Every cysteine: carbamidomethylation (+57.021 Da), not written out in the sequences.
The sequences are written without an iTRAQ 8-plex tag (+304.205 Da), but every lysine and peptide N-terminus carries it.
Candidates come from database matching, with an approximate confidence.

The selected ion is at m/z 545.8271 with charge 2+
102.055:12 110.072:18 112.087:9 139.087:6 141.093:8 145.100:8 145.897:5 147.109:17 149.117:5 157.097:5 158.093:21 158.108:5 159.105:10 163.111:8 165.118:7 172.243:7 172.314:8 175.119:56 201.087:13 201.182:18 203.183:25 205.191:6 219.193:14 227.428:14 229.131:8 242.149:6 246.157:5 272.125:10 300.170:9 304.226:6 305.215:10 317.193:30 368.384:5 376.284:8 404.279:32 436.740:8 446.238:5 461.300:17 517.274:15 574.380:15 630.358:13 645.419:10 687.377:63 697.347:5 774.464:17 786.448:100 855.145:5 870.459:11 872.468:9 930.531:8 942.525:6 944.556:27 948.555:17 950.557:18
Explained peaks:
- 175.119: y1 +R
- 246.157: y2 +A
- 317.193: y3 +A
- 446.238: y4 +E
- 517.274: y5 +A
- 630.358: y6 +L
- 687.377: y7 +G
- 404.279: b1 +V
- 461.300: b2 +G
- 574.380: b3 +L
- 645.419: b4 +A
- 774.464: b5 +E
- 158.093: y1-NH3
- 229.131: y2-NH3
- 300.170: y3-NH3
- 376.284: a1
- 201.087: AE internal
- 242.149: GLA internal
- 272.125: AEA internal
- 102.055: imm(E)
- 112.087: imm(R-NH3)
- 305.215: whole tag
Peptide candidates:
* VGLAEAAR	very strong
Monoisotopic mass: 1089.6449 Da
Precursor mass error: -4.8 ppm
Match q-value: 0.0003
Residues the ladder does not order: none

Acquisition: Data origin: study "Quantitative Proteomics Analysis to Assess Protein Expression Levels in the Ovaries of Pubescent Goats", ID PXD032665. The sample was taken from Capra hircus. Recorded for this sample: strain: Anhui white goat; material: ovary; itraq mix: prepubertal and pubertal ovaries. Digestion: trypsin. The mass spectrometer used for acquisition was Q Exactive HF.